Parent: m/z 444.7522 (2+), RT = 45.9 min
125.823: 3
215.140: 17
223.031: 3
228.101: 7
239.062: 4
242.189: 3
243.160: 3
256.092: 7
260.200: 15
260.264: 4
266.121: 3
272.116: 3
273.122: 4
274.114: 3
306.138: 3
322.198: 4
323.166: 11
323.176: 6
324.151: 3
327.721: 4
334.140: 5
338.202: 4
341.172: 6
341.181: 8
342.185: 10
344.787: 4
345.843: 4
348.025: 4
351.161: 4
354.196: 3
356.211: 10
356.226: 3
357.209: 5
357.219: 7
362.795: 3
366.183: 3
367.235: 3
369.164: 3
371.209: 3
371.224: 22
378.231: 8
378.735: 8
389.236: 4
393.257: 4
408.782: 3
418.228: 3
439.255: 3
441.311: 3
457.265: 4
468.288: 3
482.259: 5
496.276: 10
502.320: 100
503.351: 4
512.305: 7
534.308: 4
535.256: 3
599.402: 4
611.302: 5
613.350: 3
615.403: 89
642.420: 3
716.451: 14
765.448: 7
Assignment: DGTILELK
P(correct): 99%
Other possibilities: none close
Modified residues: none | Molecular formula: C39H69N9O14 | Theoretical neutral mass: 887.4964 Da | Error: -7.4 ppm | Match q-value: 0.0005 | From protein: Transducin-like enhancer protein 6 (TLE6, A0AAA9ST08) | Measured neutral mass: 887.490 Da | Stretches of unproven order: D1-G2, E6-K8
Interpreted peaks:
- 389.236: y3
- 502.320: y4
- 615.403: y5
- 716.451: y6
- 371.224: y3-H2O
- 378.231: y7-H2O^2
- 256.092: b3-H2O
- 482.259: b5-H2O
- 611.302: b6-H2O
- 457.265: int TILE

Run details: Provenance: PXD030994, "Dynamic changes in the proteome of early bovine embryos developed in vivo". The sample was sourced from Bos taurus. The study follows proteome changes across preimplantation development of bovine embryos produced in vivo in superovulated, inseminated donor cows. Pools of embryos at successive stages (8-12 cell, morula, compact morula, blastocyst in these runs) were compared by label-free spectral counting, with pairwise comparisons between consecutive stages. Enzyme used for proteolysis: trypsin. Data were collected on timsTOF Pro.